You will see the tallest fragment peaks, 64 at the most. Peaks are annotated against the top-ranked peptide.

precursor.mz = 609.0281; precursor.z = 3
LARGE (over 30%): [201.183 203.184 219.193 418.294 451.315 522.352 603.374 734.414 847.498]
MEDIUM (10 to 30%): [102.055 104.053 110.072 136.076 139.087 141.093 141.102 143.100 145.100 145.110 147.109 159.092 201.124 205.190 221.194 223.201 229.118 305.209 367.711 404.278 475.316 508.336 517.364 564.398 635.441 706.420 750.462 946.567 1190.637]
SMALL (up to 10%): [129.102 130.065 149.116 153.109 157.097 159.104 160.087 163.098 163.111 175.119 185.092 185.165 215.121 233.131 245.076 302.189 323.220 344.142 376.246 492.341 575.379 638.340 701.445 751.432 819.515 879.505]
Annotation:
  102.055 immonium E
  104.053 immonium M
  201.124 VE-CO internal
  229.118 VE internal
  245.076 ED internal
  305.209 tag ion
  344.142 VED internal
  418.294 b1
  451.315 y1
  475.316 b2
  522.352 y2
  575.379 a3
  603.374 b3
  635.441 y3
  706.420 a4
  734.414 b4
  750.462 y4
  847.498 b5
  879.505 y5
  946.567 b6
  1190.637 b8
First choice: (+304.21)-LGQMLVEDIAK(+304.21)
Confidence: 99%
PTMs: an iTRAQ 8-plex tag on the N-terminus and an iTRAQ 8-plex tag on K11 | Elemental formula: C67[13C]14H141N19[15N]2O23S | Intensity explained: 51% | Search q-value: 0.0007 | From protein: Glutathione hydrolase 5 proenzyme (GGT5, P36269) | Protein's organism: Homo sapiens | Measured neutral mass: 1824.062 Da

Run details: Material from Homo sapiens was analysed. Experimental condition: material: uterosacral ligament connective tissue. The protein sample was treated with trypsin for digestion. The instrument in this experiment was Q Exactive.